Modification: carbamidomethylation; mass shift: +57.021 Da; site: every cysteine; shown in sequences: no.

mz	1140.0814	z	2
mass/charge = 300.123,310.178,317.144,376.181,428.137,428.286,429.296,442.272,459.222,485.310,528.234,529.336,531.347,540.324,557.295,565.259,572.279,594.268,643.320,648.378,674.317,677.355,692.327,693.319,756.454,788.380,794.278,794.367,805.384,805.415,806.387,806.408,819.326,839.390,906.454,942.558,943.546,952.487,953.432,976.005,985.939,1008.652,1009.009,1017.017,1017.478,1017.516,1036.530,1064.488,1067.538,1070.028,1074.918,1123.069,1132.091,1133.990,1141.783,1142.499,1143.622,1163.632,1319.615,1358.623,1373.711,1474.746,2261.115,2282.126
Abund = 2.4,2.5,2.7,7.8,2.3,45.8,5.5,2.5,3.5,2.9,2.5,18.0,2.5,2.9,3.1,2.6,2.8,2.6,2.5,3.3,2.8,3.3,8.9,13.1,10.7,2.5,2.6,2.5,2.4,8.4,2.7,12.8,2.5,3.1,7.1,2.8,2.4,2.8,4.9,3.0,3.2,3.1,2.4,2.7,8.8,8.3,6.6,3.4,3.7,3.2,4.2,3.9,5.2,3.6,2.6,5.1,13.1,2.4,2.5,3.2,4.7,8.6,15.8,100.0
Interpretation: VFETSQITETSNWNLTPIAK (99%)
Bonds covered: 10 of 19
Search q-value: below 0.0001
Species: Flavobacterium johnsoniae
Order not shown by the fragments: V1-F2, T4-Q6, E9-T10, S11-N12, N14-L15, P17-K20
Annotation: y4 = 428.29, y5 +T = 529.34, y7 +NL = 756.45, y8 +W = 942.56, y10 +SN = 1143.62, y12 +ET = 1373.71, y13 +T = 1474.75, y17++ = 952.49, y18++ +E = 1017.02, b3 +VFE = 376.18, b6 +TSQ = 692.33, b7 +I = 805.42, b8 +T = 906.45, b4-H2O = 459.22, b6-H2O = 674.32, b7-NH3 = 788.38, b9-H2O = 1017.48, b12-H2O = 1319.62, internal TSQ = 317.14

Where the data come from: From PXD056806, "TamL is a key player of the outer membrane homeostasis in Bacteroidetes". The sample analysed here came from Flavobacterium johnsoniae. Sample details: medium: CYE medium. Digestion enzyme: trypsin. These spectra were measured on timsTOF Pro.